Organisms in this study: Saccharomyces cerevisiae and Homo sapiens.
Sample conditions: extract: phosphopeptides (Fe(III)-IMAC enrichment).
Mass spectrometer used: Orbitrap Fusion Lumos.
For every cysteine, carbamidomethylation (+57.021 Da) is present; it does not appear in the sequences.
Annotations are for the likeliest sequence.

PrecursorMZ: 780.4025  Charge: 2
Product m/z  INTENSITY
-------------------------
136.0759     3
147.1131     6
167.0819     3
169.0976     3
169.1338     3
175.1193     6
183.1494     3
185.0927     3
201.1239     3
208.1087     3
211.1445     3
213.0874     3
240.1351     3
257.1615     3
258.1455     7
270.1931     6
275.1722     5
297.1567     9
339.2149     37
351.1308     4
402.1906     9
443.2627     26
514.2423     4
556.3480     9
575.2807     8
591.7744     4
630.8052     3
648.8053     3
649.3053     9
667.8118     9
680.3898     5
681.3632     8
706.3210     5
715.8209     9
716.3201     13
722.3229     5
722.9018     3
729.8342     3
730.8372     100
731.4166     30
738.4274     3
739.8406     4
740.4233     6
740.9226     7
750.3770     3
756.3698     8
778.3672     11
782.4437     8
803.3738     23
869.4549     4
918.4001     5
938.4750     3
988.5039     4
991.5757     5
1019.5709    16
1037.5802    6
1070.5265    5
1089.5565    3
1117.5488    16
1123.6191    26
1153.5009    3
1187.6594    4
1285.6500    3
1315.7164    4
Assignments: {"147.1131": "y1", "275.1722": "y2", "443.2627": "y4", "782.4437": "y7", "1123.6191": "y10", "270.1931": "b2", "778.3672": "b6", "988.5039": "b8", "1117.5488": "b9", "257.1615": "y2-H2O", "258.1455": "y2-NH3", "339.2149": "b3-H3PO4", "680.3898": "b6-H3PO4", "1019.5709": "b9-H3PO4", "1187.6594": "b11-H3PO4", "1315.7164": "b12-H3PO4", "750.3770": "a6", "1089.5565": "a9", "731.4166": "p-H3PO4 2+", "297.1567": "int(PAQ)", "681.3632": "int(PPFPLE)"}
Candidate: RLS[Phospho]PPFPLEPAQK
Estimated probability: 0.99
Elemental formula: C69H111N18O21P | Theoretical neutral mass: 1558.7909 Da | Error: -0.3 ppm | Measured neutral mass: 1558.790 Da